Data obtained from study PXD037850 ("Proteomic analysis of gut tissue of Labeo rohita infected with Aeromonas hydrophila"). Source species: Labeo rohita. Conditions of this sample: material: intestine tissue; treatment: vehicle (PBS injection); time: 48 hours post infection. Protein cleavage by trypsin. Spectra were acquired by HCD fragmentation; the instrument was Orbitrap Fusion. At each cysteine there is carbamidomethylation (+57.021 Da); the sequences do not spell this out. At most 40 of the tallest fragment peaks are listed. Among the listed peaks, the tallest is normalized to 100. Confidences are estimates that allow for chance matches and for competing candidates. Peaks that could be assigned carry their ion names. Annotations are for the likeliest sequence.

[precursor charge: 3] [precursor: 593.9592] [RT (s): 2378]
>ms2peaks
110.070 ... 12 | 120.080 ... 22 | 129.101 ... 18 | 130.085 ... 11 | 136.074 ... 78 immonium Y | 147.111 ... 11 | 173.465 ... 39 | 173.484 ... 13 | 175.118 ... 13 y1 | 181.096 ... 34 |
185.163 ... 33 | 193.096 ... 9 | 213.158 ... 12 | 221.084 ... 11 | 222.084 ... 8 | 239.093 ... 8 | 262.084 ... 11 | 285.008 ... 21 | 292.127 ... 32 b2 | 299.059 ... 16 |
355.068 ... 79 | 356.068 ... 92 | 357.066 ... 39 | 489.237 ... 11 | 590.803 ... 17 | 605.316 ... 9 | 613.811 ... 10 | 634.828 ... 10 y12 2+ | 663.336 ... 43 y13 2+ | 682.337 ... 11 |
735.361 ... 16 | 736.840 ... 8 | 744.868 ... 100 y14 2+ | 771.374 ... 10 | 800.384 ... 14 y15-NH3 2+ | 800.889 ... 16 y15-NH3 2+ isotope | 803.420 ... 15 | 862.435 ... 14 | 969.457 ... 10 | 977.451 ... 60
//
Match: YQYGGMNSGRPVTPPR, probability 90%
Modified residues: none
Elemental formula: C77H118N24O23S
Calculated mass: 1778.8522 Da
Explained intensity: 31%
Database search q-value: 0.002